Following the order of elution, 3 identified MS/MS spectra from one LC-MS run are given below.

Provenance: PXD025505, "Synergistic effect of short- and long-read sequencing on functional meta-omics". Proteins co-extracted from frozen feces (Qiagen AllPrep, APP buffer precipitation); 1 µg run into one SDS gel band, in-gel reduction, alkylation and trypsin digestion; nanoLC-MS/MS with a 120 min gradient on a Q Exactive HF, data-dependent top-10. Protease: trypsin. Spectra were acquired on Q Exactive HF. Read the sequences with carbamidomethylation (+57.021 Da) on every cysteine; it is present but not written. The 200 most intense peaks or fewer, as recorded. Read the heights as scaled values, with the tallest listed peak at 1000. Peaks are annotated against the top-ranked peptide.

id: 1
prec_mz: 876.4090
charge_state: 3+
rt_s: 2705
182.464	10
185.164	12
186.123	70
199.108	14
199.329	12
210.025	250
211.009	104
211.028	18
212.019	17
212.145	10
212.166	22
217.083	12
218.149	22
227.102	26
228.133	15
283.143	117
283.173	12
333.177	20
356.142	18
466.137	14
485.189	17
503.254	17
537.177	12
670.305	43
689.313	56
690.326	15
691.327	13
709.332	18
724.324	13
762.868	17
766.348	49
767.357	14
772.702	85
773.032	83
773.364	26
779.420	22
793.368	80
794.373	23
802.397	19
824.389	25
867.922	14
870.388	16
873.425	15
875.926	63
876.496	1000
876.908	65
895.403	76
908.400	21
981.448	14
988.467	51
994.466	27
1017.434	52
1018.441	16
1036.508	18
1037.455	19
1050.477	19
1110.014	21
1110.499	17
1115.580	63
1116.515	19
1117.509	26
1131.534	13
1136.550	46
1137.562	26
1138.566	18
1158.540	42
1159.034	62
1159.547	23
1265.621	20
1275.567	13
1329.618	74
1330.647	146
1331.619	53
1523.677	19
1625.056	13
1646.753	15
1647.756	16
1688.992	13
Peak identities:
218.149  y2
283.143  a2
283.173  GKP internal
333.177  y3
356.142  PEE internal
485.189  PEEE internal
670.305  PEEEGK internal
772.702  y21³⁺
773.032  y21³⁺+i
773.364  y21³⁺+2i
793.368  y7
794.373  y7+i
870.388  precursor-NH3³⁺
908.400  y8
1036.508  y19-H2O²⁺
1037.455  y9
1110.014  y20²⁺
1158.540  y21²⁺
1159.034  y21²⁺+i
1329.618  b12-NH3
Leading candidate: FYPEEEGKPVGIDKEDPAYEDAK selected as M+1, very likely
PTMs: none

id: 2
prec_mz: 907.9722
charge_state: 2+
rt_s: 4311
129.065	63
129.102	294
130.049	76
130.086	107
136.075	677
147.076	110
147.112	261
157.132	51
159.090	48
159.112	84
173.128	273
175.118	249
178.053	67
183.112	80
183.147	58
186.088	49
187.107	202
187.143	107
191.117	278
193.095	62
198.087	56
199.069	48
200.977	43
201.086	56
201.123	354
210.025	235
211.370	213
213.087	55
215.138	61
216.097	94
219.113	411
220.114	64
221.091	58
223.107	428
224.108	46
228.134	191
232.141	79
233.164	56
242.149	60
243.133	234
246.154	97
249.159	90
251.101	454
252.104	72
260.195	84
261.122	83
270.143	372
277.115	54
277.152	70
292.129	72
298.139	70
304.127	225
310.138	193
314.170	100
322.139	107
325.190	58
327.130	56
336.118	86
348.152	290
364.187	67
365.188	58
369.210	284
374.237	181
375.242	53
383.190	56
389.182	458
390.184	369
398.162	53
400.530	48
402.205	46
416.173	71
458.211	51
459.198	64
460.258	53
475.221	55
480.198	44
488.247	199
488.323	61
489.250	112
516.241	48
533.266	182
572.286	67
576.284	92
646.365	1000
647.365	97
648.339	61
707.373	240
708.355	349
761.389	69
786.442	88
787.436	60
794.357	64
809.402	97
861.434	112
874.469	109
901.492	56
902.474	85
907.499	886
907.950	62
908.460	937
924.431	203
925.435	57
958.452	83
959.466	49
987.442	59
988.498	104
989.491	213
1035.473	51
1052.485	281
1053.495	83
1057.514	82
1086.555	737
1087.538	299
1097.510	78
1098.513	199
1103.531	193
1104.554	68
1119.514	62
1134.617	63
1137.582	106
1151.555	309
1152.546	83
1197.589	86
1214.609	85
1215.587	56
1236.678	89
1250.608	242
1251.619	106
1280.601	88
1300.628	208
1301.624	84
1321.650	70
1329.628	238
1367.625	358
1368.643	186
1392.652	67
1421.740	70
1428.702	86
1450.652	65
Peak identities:
173.128  a2
175.118  y1
183.112  b2-H2O
201.123  b2
270.143  b3-H2O
314.170  VVD internal
369.210  b4-H2O
646.365  y5
647.365  y5+i
761.389  y6
809.402  b8-NH3
874.469  y7
924.431  b9-NH3
925.435  b9-NH3+i
989.491  y8
1086.555  y9
1151.555  b11-H2O
1197.589  y10-NH3
1214.609  y10
1329.628  y11
1428.702  y12
Leading candidate: SISVVDQPDLDPQFVR, near certain
PTMs: none
Cleavage: one end was not made by the enzyme

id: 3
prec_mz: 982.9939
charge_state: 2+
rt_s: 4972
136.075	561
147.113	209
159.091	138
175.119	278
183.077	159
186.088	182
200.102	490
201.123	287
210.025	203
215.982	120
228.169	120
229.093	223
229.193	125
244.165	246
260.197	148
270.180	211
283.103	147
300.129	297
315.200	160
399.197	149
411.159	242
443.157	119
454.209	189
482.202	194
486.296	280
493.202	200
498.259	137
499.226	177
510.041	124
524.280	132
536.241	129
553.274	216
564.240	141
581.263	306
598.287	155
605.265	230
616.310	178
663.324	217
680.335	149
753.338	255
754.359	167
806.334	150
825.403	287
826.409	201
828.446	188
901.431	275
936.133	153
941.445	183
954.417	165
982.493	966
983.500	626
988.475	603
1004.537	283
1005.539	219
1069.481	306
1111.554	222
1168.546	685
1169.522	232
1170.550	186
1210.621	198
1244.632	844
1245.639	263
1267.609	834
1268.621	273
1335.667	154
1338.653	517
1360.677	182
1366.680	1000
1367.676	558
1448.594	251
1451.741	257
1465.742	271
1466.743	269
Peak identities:
147.113  y1
183.077  b2-NH3
200.102  b2
244.165  y2
270.180  AVV internal
300.129  NNA internal
315.200  y3
399.197  NNAV internal
411.159  b4-NH3
482.202  b5-NH3
499.226  b5
581.263  b6-NH3
598.287  b6
680.335  b7-NH3
825.403  y7
826.409  y7+i
1069.481  y9
1168.546  y10
1267.609  y11
1268.621  y11+i
1366.680  y12
1367.676  y12+i
1465.742  y13
1466.743  y13+i
Leading candidate: AQNNAVVVVEDFSFEAPK selected as M+1, near certain
PTMs: none